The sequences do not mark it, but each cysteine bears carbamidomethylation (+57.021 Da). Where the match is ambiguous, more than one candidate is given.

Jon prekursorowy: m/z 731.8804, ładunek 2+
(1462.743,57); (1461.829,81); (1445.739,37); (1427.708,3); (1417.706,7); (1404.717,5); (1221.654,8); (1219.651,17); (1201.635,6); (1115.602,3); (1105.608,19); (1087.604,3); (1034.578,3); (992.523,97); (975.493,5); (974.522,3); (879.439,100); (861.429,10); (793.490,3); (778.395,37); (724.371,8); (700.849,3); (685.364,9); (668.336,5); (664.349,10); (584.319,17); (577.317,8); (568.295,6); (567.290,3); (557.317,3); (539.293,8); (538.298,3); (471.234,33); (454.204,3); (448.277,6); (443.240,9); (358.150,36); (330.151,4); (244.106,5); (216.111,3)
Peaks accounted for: 448.277 y3 +K[hydroxyisobutyryl]SK; 577.317 y4 +E; 664.349 y5 +S; 778.395 y6 +N; 879.439 y7 +T; 992.523 y8 +L; 1105.608 y9 +I; 1219.651 y10 +N; 244.106 b2 +GW; 358.150 b3 +N; 471.234 b4 +I; 584.319 b5 +L; 685.364 b6 +T; 861.429 y7-H2O; 975.493 y8-NH3; 1087.604 y9-H2O; 1201.635 y10-H2O; 454.204 b4-NH3; 567.290 b5-NH3; 668.336 b6-NH3; 216.111 a2; 443.240 a4; 1462.743 parent
Proposed peptide: GWNILTNSEK[hydroxyisobutyryl]SK 90%
Modified residues: hydroxyisobutyrylation on K10; Calculated mass: 1461.7464 Da; Bond coverage: 8 of 11; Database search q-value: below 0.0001; Protein match: NADH-ubiquinone oxidoreductase 75 kDa subunit, mitochondrial (Ndufs1, Q91VD9); Location: 99-110; Species: Mus musculus; Residues the ladder does not order: G1-W2, K10-K12

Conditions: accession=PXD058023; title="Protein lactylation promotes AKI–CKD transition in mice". The sample material stems from Mus musculus. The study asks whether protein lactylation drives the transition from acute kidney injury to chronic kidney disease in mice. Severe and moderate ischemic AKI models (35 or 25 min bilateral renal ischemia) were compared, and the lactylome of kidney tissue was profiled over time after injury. Sample conditions: material: kidney. The digesting enzyme was trypsin. Spectra were acquired on timsTOF Pro. Peaks come from MaxQuant's processed lists, in which most multiply charged fragments are given as 1+.